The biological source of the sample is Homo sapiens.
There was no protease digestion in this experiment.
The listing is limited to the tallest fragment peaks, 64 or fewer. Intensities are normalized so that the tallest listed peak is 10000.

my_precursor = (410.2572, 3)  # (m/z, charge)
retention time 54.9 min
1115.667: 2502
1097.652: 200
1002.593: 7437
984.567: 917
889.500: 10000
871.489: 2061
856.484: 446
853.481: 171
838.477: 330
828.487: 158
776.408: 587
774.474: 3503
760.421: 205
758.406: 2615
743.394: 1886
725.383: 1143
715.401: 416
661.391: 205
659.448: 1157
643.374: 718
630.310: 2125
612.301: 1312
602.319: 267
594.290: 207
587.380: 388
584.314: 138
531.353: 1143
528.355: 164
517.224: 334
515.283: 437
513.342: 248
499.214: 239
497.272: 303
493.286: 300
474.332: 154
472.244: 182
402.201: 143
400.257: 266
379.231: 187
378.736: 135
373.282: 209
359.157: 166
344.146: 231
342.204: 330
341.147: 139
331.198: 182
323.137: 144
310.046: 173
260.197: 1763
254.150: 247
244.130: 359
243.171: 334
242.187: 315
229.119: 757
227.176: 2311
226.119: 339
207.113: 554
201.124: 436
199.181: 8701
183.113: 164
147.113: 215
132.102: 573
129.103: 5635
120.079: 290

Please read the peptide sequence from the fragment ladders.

The precursor m/z of 410.2572 at charge 3+ translates to a neutral mass of 1227.750 Da.

y ladder from the C-terminus, baseline water + proton = 19.018:
y1 132.102: +113.084 = L/I
y2 260.197: +128.095 = K
y3 373.282: +113.085 = L/I
y4 474.332: +101.050 = T
y5 531.353: +57.021 = G
y6 659.448: +128.095 = K
y7 774.474: +115.026 = D
y8 889.500: +115.026 = D
y9 1002.593: +113.093 = L/I
y10 1115.667: +113.074 = L/I
Interval from the last y ion to the full peptide (MH+): 113.09 = L/I

The b ions, taken from the N-terminus, build up from a proton (1.007):
b2 227.176: +226.169 = a gap consistent with L/I + L/I
b(n) 856.484: +629.308 = a gap that this step does not resolve
b(n) 1097.652: +241.168 = a gap (could be K + L/I, in either order)
Final b -> MH+ less water: 113.09 = L/I

LLIDDKGTIKL, calculated mass 1227.744 Da, is the peptide that was matched. These steps cannot tell L from I.

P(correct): 0.99
Peak assignments:
  132.102 y1
  199.181 a2
  201.124 ID-CO internal
  227.176 b2
  229.119 ID internal
  242.187 y2-H2O
  243.171 y2-NH3
  244.130 DK internal
  260.197 y2
  342.204 LID internal
  344.146 IDD internal
  359.157 DDK internal
  373.282 y3
  378.736 y7-H2O^2+
  379.231 y7-NH3^2+
  400.257 KGTI internal
  402.201 DKGT internal
  472.244 IDDK internal
  474.332 y4
  493.286 y9-NH3^2+
  513.342 y5-H2O
  531.353 y5
  659.448 y6
  774.474 y7
  828.487 a8
  838.477 b8-H2O
  856.484 b8
  871.489 y8-H2O
  889.500 y8
  984.567 y9-H2O
  1002.593 y9
  1097.652 b10
  1115.667 y10